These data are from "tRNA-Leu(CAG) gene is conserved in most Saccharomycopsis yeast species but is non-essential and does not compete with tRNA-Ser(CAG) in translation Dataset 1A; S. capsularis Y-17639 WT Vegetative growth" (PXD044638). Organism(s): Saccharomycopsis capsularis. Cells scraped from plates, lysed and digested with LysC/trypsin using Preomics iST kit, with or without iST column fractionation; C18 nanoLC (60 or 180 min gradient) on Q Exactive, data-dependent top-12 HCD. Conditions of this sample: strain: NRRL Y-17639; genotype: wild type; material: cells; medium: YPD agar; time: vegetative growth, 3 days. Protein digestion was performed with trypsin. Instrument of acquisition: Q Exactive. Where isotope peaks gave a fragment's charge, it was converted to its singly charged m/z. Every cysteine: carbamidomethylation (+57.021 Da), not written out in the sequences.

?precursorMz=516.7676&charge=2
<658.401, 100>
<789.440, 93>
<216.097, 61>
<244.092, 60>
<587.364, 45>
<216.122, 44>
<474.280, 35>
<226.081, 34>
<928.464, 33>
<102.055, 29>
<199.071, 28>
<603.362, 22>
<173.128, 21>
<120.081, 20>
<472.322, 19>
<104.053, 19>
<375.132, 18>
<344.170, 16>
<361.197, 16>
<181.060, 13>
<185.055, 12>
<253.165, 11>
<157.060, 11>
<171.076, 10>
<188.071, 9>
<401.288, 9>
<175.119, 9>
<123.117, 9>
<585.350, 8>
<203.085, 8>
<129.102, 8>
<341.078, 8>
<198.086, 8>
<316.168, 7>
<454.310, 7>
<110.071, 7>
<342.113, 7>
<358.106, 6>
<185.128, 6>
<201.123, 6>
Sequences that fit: {"NEMALLRW": "near certain"}
Precursor error: -1.5 ppm
Matched intensity: 63%
Bond coverage: 5 of 7
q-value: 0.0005
Source protein: Ubiquinol--cytochrome-c reductase subunit (DASC09_014160, A0AAV5QHD9)
Position in protein: 435-442
Interpreted peaks: 361.197 is y_2 +RW, 474.280 is y_3 +L, 587.364 is y_4 +L, 658.401 is y_5 +A, 789.440 is y_6 +M, 244.092 is b_2 +NE, 375.132 is b_3 +M, 344.170 is y_2-NH3, 226.081 is b_2-H2O, 358.106 is b_3-NH3, 216.097 is a_2, 185.128 is AL internal, 203.085 is MA internal, 316.168 is MAL internal, 454.310 is ALLR internal, 102.055 is imm(E), 104.053 is imm(M)